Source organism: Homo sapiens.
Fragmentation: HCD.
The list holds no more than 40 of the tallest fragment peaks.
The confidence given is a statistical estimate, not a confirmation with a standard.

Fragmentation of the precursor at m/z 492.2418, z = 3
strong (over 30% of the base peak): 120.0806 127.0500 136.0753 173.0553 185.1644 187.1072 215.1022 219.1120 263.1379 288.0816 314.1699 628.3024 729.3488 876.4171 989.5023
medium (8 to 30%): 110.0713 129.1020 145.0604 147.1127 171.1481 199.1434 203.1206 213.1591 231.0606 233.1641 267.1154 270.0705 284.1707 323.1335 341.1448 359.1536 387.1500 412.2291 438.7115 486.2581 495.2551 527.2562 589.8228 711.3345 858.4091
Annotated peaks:
H immonium	110.0713
F immonium	120.0806
y1-H2O	129.1020
a2	145.0604
y1	147.1127
VV-CO internal	171.1481
b2	173.0553
VL-CO internal	185.1644
DV-CO internal	187.1072
VV internal	199.1434
VL internal	213.1591
DV internal	215.1022
DD internal	231.0606
b3-H2O	270.0705
y2	284.1707
b3	288.0816
DVV internal	314.1699
a4	359.1536
b4	387.1500
y4	412.2291
y8++	438.7115
y9++	495.2551
y5	527.2562
y6	628.3024
y7-H2O	711.3345
y7	729.3488
y8-H2O	858.4091
y8	876.4171
y9	989.5023
Sequences that fit:
1) GDDVVLFTTDGAHK, probability 99%
Modifications: none
Chemical formula: C64H99N17O23
Calculated monoisotopic mass: 1473.7100 Da
Precursor error: -4.3 ppm
Cleavages seen: 11 of 13
Protein match: Beta-galactosidase (GLB1, P16278)
Protein positions: 212-225
Organism: Homo sapiens
Observed mass: 1473.704 Da